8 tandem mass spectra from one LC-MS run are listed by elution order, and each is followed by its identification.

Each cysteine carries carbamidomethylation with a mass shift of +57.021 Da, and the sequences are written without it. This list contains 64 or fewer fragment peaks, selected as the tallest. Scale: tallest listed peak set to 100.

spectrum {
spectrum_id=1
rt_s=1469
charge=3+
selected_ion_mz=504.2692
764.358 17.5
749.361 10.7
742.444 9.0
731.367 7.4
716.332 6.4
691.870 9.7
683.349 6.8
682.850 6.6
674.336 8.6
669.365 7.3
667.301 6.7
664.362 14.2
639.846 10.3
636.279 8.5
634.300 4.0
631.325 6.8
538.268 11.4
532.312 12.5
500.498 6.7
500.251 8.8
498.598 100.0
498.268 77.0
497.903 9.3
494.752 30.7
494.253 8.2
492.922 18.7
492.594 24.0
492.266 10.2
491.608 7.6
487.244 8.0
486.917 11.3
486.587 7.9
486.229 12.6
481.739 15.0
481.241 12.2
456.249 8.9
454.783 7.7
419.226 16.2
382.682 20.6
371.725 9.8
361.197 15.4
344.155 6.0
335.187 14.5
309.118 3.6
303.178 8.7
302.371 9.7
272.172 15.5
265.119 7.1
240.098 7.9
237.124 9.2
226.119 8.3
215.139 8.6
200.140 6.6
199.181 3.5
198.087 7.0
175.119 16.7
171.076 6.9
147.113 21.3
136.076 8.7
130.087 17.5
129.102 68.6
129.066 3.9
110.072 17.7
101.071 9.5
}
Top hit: QSQQKLEHLTGNK (prob. 0.99)
Theoretical neutral mass: 1509.7900 Da
From protein: Rho-associated protein kinase 1 (ROCK1, Q13464)
Residues: 750-762
Measured neutral mass: 1509.786 Da
Matched peaks: 147.113 (y1), 419.226 (y4), 532.312 (y5), 669.365 (y6), 335.187 (y6²⁺), 456.249 (y8²⁺), 691.870 (y12²⁺), 344.155 (b3), 682.850 (b12²⁺), 129.102 (y1-H2O), 130.087 (y1-NH3), 639.846 (y11-NH3²⁺), 683.349 (y12-NH3²⁺), 198.087 (b2-H2O), 481.241 (b8-H2O²⁺), 481.739 (b8-NH3²⁺), 674.336 (b12-NH3²⁺), 101.071 (a1), 498.268 (p-H2O³⁺), 498.598 (p-NH3³⁺), 215.139 (internal-LT), 110.072 (imm. H)

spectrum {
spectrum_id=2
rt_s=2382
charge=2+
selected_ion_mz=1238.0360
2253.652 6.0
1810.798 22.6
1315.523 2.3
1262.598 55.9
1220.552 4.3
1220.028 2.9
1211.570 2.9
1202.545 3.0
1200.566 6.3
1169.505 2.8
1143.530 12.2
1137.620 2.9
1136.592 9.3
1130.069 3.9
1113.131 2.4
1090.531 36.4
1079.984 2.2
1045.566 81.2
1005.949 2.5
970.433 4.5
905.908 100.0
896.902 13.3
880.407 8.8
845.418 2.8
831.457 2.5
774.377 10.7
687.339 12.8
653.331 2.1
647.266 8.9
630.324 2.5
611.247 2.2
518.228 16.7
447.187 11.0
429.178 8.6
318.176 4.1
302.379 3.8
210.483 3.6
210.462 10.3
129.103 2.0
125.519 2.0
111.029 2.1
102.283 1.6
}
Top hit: [Acetyl]-TSSFAEPGGGGGGGGGGPGGSASGPGGTGGGK (prob. 0.90)
Theoretical neutral mass: 2474.0694 Da
From protein: Glycogen synthase kinase-3 alpha (GSK3A, P49840)
Residues: 19-50
Measured neutral mass: 2474.057 Da
Matched peaks: 318.176 (y4), 630.324 (y8), 687.339 (y9), 774.377 (y10), 845.418 (y11), 1143.530 (y15), 1200.566 (y16), 1810.798 (y26), 905.908 (y26²⁺), 970.433 (y27²⁺), 1005.949 (y28²⁺), 129.103 (y1-H2O), 896.902 (y26-H2O²⁺), 447.187 (b4-H2O), 518.228 (b5-H2O), 647.266 (b6-H2O)

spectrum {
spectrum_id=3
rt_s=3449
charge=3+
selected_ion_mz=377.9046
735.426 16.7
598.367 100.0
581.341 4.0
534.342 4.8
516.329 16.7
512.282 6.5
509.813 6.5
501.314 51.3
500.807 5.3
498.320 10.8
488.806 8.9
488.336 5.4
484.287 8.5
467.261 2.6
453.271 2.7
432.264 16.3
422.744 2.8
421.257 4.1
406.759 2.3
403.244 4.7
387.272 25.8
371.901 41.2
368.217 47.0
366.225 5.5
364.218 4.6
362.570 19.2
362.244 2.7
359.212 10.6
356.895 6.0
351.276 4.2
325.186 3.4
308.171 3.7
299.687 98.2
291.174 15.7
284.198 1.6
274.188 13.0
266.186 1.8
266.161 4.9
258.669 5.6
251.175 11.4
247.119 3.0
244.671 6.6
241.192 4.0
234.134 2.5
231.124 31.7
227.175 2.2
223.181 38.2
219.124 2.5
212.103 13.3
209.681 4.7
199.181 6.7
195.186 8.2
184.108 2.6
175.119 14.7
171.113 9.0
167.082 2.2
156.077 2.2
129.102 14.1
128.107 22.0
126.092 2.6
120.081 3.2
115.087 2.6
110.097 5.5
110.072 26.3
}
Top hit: [Acetyl]-LLKHPNIVR (prob. 0.99)
Theoretical neutral mass: 1130.6924 Da
Measured neutral mass: 1130.692 Da
Matched peaks: 175.119 (y1), 274.188 (y2), 387.272 (y3), 501.314 (y4), 598.367 (y5), 299.687 (y5²⁺), 735.426 (y6), 368.217 (y6²⁺), 432.264 (y7²⁺), 488.806 (y8²⁺), 534.342 (b4), 484.287 (y4-NH3), 581.341 (y5-NH3), 291.174 (y5-NH3²⁺), 251.175 (b2-H2O), 516.329 (b4-H2O), 258.669 (b4-H2O²⁺), 364.218 (b6-H2O²⁺), 128.107 (a1), 241.192 (a2), 371.901 (p-H2O³⁺), 184.108 (internal-PN-CO), 212.103 (internal-PN), 266.161 (internal-KH), 325.186 (internal-PNI), 110.072 (imm. H)

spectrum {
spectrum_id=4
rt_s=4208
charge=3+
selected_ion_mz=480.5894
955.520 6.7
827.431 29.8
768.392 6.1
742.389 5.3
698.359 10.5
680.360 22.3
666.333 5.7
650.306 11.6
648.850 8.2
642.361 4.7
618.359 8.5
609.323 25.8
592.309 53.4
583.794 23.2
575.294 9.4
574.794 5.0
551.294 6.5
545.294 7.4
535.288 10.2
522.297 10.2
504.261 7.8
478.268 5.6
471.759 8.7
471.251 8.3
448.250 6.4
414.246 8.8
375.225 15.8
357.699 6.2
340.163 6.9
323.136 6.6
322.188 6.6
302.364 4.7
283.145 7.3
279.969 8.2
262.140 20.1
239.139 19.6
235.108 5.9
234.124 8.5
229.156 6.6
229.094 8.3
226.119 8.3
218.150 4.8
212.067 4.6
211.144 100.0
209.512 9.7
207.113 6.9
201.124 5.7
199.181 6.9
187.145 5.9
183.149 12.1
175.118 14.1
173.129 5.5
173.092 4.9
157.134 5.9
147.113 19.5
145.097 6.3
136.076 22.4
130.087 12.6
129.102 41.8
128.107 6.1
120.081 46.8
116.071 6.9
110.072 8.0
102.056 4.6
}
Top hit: [Acetyl]-TLNNKFASFIDK (prob. 0.99)
Theoretical neutral mass: 1438.7456 Da
Measured neutral mass: 1438.746 Da
Matched peaks: 147.113 (y1), 262.140 (y2), 375.225 (y3), 522.297 (y4), 609.323 (y5), 680.360 (y6), 827.431 (y7), 955.520 (y8), 478.268 (y8²⁺), 535.288 (y9²⁺), 592.309 (y10²⁺), 648.850 (y11²⁺), 129.102 (y1-H2O), 130.087 (y1-NH3), 583.794 (y10-NH3²⁺), 239.139 (b2-H2O), 742.389 (b6-H2O), 116.071 (a1), 229.156 (a2), 207.113 (internal-SF-CO), 229.094 (internal-NN), 235.108 (internal-SF), 120.081 (imm. F)

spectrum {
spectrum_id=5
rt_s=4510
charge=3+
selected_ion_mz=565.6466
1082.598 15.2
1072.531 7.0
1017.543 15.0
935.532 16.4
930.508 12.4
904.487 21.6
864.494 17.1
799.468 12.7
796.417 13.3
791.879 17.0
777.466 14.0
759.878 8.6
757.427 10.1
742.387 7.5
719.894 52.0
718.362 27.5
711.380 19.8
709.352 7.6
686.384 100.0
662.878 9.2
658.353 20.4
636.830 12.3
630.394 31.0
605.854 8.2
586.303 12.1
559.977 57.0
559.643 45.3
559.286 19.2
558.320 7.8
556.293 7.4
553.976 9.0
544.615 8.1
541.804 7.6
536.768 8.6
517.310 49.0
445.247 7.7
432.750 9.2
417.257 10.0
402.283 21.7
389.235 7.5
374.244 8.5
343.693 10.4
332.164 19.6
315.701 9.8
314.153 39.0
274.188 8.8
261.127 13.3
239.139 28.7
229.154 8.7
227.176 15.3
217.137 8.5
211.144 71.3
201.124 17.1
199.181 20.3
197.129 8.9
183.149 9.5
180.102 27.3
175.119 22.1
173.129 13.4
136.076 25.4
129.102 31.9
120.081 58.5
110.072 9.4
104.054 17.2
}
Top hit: [Acetyl]-TLNNKFASFIDKVR (prob. 0.99)
Theoretical neutral mass: 1693.9152 Da
Measured neutral mass: 1693.918 Da
Matched peaks: 175.119 (y1), 274.188 (y2), 402.283 (y3), 517.310 (y4), 630.394 (y5), 315.701 (y5²⁺), 777.466 (y6), 389.235 (y6²⁺), 864.494 (y7), 432.750 (y7²⁺), 935.532 (y8), 1082.598 (y9), 541.804 (y9²⁺), 605.854 (y10²⁺), 662.878 (y11²⁺), 719.894 (y12²⁺), 711.380 (b12²⁺), 239.139 (b2-H2O), 742.387 (b6-H2O), 229.154 (a2), 559.643 (p-H2O³⁺), 120.081 (imm. F), 559.977 (p-H2O³⁺ isotope)
Probably co-isolated: ISMIPQLNSK, charge 2, m/z 565.82; its peaks: 201.124 (b2), 332.164 (b3), 445.247 (b4), 686.384 (y6), 799.468 (y7), 930.508 (y8), 1017.543 (y9)

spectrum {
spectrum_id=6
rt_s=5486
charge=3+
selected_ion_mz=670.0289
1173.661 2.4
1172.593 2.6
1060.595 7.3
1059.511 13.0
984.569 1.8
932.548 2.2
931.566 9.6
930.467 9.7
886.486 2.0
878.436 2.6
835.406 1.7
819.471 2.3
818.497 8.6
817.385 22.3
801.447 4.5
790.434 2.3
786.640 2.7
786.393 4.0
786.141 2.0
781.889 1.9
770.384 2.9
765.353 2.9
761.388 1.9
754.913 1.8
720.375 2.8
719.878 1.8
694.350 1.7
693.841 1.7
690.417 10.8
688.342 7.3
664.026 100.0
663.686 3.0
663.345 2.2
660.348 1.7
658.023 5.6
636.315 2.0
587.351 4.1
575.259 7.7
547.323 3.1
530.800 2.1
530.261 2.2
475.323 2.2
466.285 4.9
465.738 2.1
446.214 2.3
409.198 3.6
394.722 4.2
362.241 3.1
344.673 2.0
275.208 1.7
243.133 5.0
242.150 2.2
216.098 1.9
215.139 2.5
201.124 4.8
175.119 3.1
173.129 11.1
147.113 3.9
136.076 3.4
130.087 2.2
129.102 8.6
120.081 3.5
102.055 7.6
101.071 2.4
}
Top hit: [Acetyl]-HGVQELEIELQSQLSKK (prob. 0.99)
Theoretical neutral mass: 2007.0637 Da
From protein: Keratin, type I cytoskeletal 9 (KRT9, P35527)
Residues: 375-391
Measured neutral mass: 2007.065 Da
Matched peaks: 147.113 (y1), 275.208 (y2), 362.241 (y3), 475.323 (y4), 690.417 (y6), 931.566 (y8), 466.285 (y8²⁺), 1060.595 (y9), 530.800 (y9²⁺), 1173.661 (y10), 587.351 (y10²⁺), 886.486 (y15²⁺), 835.406 (b7), 129.102 (y1-H2O), 130.087 (y1-NH3), 801.447 (y7-NH3), 446.214 (b4-H2O), 575.259 (b5-H2O), 688.342 (b6-H2O), 344.673 (b6-H2O²⁺), 817.385 (b7-H2O), 409.198 (b7-H2O²⁺), 930.467 (b8-H2O), 465.738 (b8-H2O²⁺), 1059.511 (b9-H2O), 530.261 (b9-H2O²⁺), 1172.593 (b10-H2O), 694.350 (b12-H2O²⁺), 664.026 (p-H2O³⁺), 173.129 (internal-LS-CO), 201.124 (internal-LS), 215.139 (internal-EL-CO), 216.098 (internal-QS), 242.150 (internal-LQ), 243.133 (internal-EL), 101.071 (imm. Q), 102.055 (imm. E)

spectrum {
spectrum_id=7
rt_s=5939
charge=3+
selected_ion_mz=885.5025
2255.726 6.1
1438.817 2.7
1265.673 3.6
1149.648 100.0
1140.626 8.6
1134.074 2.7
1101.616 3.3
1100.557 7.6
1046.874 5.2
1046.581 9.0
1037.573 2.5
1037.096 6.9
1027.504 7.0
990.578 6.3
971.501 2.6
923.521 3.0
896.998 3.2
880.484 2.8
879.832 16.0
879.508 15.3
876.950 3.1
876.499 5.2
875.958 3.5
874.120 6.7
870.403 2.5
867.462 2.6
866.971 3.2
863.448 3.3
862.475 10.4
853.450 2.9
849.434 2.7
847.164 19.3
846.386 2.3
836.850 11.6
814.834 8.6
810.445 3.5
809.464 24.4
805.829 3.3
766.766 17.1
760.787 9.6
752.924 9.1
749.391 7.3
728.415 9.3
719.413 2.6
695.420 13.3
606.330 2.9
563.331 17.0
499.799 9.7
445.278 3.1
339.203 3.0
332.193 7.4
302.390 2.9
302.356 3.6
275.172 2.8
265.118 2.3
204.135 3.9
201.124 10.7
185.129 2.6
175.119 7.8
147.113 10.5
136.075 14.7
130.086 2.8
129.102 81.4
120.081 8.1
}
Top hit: DLKPQNLLIDDKGTIKLADFGLAR (prob. 0.99)
Theoretical neutral mass: 2653.4803 Da
From protein: Cyclin-dependent kinase 1 (CDK1, P06493)
Residues: 128-151
Measured neutral mass: 2653.486 Da
Matched peaks: 175.119 (y1), 563.331 (y5), 749.391 (y7), 862.475 (y8), 990.578 (y9), 695.420 (y13²⁺), 752.924 (y14²⁺), 810.445 (y15²⁺), 866.971 (y16²⁺), 923.521 (y17²⁺), 1037.096 (y19²⁺), 1149.648 (y21²⁺), 766.766 (y21³⁺), 847.164 (y23³⁺), 809.464 (b7), 1265.673 (b11), 896.998 (b16²⁺), 1046.581 (b19²⁺), 1140.626 (y21-H2O²⁺), 339.203 (b3-H2O), 1037.573 (b19-H2O²⁺), 201.124 (a2), 879.508 (p-H2O³⁺), 879.832 (p-NH3³⁺), 185.129 (internal-LA), 120.081 (imm. F)

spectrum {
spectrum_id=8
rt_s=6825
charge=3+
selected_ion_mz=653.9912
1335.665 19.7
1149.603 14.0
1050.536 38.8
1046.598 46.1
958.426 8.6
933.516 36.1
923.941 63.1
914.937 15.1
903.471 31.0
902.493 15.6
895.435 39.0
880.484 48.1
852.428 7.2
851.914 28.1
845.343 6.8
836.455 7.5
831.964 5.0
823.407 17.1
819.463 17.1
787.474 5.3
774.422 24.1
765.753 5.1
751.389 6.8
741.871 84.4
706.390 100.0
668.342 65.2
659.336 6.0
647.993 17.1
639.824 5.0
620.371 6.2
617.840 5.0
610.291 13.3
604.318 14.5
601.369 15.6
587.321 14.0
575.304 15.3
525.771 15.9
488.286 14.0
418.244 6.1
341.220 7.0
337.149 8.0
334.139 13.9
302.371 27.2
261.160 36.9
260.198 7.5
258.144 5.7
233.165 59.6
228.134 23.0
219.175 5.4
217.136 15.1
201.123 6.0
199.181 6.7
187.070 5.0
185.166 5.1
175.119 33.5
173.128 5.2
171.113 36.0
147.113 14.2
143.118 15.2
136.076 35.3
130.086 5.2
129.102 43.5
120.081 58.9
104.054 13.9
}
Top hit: LGSGYFGEVFEGLWKDR (prob. 0.99)
Theoretical neutral mass: 1958.9527 Da
From protein: Protein-tyrosine kinase 6 (PTK6, Q13882)
Residues: 197-213
Measured neutral mass: 1958.952 Da
Matched peaks: 175.119 (y1), 418.244 (y3), 604.318 (y4), 774.422 (y6), 903.471 (y7), 1050.536 (y8), 525.771 (y8²⁺), 1149.603 (y9), 575.304 (y9²⁺), 639.824 (y10²⁺), 1335.665 (y11), 668.342 (y11²⁺), 741.871 (y12²⁺), 823.407 (y13²⁺), 851.914 (y14²⁺), 895.435 (y15²⁺), 923.941 (y16²⁺), 171.113 (b2), 258.144 (b3), 659.336 (y11-H2O²⁺), 914.937 (y16-H2O²⁺), 143.118 (a2), 647.993 (p-H2O³⁺), 187.070 (internal-GE), 334.139 (internal-FGE), 120.081 (imm. F), 136.076 (imm. Y)

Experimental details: The sample under study is from Homo sapiens. Conditions of this sample: material: cultured breast cancer cells. Cleaved with trypsin. Fragmentation = HCD.